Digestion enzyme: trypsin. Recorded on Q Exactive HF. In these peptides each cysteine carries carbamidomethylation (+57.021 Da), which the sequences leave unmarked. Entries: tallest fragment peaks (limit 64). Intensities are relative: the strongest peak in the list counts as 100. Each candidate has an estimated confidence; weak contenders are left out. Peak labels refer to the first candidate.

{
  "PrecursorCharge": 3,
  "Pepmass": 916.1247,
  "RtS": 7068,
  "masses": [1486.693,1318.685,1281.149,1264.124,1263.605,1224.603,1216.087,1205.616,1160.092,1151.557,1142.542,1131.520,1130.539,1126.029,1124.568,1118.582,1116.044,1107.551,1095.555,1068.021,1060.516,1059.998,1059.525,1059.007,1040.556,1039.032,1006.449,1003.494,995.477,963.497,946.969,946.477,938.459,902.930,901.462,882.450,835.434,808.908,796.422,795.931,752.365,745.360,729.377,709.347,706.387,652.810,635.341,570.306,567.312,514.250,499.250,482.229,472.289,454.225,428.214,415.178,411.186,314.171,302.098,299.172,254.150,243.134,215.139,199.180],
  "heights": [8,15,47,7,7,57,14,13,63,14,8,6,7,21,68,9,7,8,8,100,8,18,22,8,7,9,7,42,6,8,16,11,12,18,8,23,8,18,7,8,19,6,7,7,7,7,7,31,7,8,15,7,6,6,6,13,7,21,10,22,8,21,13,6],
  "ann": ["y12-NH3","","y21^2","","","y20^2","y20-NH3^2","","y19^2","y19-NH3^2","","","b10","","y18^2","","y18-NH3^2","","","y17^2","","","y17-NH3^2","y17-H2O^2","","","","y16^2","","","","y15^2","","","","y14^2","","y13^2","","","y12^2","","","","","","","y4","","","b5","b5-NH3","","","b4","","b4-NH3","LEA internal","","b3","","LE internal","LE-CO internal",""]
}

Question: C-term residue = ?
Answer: R, that is, arginine.

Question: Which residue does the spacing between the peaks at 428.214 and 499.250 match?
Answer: The residue matching the gap of 71.036 is alanine (A), residue mass 71.037.

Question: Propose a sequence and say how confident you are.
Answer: GQLEAIENQFLSLNGQYRDFFTR
Probability correct: 99%

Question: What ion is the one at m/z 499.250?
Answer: That peak, m/z 499.250, is b5: the first 5 residues (GQLEA), charge 1+.

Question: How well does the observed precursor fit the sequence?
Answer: Since the calculated m/z is 916.1243, the error works out to +0.4 ppm.

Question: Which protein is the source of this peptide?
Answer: Damage-inducible protein DinB (BATR1942_03055, A0ABM5LUS4), residues 79 to 101.